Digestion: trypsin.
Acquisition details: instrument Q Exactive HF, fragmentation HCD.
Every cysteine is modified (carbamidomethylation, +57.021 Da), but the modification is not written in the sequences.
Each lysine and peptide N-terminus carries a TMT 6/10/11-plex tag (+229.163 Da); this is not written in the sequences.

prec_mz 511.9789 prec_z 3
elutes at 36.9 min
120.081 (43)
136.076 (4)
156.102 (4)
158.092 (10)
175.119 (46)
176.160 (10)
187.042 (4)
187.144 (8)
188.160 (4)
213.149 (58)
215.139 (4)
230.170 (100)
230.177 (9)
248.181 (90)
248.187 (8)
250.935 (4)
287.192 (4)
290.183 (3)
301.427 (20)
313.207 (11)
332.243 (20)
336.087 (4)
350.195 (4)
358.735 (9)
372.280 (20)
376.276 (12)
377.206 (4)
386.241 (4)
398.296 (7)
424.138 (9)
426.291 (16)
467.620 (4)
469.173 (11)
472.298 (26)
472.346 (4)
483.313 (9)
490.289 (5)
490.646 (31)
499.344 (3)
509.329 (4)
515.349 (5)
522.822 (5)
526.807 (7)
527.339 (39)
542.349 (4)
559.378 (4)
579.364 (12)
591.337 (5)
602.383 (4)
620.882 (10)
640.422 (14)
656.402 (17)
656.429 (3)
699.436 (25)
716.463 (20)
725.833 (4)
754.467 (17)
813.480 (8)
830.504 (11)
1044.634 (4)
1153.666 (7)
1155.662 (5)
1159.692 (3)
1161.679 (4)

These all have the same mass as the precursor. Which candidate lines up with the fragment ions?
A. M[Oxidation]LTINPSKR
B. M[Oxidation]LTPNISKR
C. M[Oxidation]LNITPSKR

A, M[Oxidation]LTINPSKR. b and y ions with a match: 11 for A, 8 for B and 8 for C.

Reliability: 99%
Identified fragments:
| m/z | ion |
|---|---|
| 175.119 | y(1) |
| 716.463 | y(4) |
| 358.735 | y(4)++ |
| 830.504 | y(5) |
| 472.298 | y(6)++ |
| 1044.634 | y(7) |
| 522.822 | y(7)++ |
| 579.364 | y(8)++ |
| 377.206 | b(1) |
| 490.289 | b(2) |
| 591.337 | b(3) |
| 158.092 | y(1)-NH3 |
| 515.349 | y(2)-NH3 |
| 602.383 | y(3)-NH3 |
| 699.436 | y(4)-NH3 |
| 813.480 | y(5)-NH3 |
| 426.291 | b(2)-CH4SO |
| 527.339 | b(3)-CH4SO |
| 640.422 | b(4)-CH4SO |
| 754.467 | b(5)-CH4SO |
| 490.646 | p-CH4SO+++ |
| 542.349 | int. PSK |
| 230.170 | whole tag |